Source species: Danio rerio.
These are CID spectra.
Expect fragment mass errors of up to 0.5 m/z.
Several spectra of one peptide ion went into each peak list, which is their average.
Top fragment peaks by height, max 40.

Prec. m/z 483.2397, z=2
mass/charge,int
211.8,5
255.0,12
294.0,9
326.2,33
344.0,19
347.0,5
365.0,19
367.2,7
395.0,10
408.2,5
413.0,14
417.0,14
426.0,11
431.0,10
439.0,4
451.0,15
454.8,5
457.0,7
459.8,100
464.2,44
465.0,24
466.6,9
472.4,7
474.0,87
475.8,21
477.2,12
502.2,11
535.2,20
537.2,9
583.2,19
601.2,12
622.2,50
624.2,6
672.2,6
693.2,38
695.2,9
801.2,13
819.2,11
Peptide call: GGSAASAVAM[Oxidation]K
Match confidence: very high, 99%
PTMs: oxidation on M10
Formula: C38H68N12O15S
Calculated mass: 964.4648 Da
Backbone bonds with an ion: 9 of 10
Residues whose order the peaks leave open: S3-A4
Explained peaks: b4-H2O = 255.0 | y2 = 294.0 | b5 = 344.0 | y3 = 365.0 | b6-H2O = 413.0 | y9 2+ = 426.0 | b6 = 431.0 | y10 2+ = 454.8 | y4 = 464.2 | p-H2O 2+ = 474.0 | b7 = 502.2 | y5 = 535.2 | b8-H2O = 583.2 | b8 = 601.2 | y6 = 622.2 | b9 = 672.2 | y7 = 693.2 | b10-H2O = 801.2 | b10 = 819.2